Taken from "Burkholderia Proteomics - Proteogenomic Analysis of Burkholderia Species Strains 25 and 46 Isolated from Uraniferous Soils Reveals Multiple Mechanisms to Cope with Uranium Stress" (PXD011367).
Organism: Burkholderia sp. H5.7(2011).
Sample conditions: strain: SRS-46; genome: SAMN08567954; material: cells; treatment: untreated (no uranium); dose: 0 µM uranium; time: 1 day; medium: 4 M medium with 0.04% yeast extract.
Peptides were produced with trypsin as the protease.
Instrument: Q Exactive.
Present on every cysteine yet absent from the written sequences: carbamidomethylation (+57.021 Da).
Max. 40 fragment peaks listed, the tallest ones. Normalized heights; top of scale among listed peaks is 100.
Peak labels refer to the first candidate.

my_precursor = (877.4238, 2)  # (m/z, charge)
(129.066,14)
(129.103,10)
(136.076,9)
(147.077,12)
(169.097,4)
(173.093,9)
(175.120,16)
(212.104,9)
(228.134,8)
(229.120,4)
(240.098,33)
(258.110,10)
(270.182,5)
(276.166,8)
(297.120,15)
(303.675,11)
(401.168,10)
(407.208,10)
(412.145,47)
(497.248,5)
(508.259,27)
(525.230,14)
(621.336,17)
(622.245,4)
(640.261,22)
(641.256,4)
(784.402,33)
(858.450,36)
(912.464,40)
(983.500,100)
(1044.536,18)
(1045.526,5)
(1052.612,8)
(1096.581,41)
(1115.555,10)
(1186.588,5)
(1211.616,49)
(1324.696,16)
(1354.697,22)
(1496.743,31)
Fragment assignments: {"y_1": 175.120, "y_2": 276.166, "y_3": 407.208, "y_4": 508.259, "y_5": 621.336, "y_6": 784.402, "y_7": 912.464, "y_8": 983.500, "y_9": 1096.581, "y_10": 1211.616, "y_11": 1324.696, "y_13": 1496.743, "b_2": 258.110, "b_2-H2O": 240.098, "b_3-H2O": 297.120, "b_4-H2O": 412.145, "b_5-H2O": 525.230, "b_6-H2O": 640.261, "int(DL)": 229.120, "int(GDLD)": 401.168, "imm Y": 136.076}
Candidate sequences:
  EQGDLDIAQYITMTR (0.99)
Mods: none; Elemental formula: C74H120N20O27S; Precursor mass error: -1.3 ppm; Bonds covered: 12 of 14; Order not fixed by the main ion series: E1-Q2, G3-D4